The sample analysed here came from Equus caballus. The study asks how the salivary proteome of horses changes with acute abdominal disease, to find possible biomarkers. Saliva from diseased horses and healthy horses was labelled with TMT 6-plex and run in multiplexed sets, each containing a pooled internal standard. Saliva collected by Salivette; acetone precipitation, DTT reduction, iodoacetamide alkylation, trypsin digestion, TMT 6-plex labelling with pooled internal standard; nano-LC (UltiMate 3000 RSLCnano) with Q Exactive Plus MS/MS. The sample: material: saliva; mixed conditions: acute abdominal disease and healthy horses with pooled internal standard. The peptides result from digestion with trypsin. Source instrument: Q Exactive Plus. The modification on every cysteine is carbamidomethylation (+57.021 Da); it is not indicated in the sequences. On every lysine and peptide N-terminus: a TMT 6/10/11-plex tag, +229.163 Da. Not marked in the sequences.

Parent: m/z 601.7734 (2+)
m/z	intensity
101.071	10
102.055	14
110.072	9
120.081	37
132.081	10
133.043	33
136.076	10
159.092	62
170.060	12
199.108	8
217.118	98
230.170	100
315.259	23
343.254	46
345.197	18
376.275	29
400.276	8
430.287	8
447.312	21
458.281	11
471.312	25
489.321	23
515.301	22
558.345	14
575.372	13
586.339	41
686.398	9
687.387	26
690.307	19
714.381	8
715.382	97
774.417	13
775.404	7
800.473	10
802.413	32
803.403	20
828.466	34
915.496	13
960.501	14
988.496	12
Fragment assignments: none
Top candidate: not identified
Observed mass: 1201.532 Da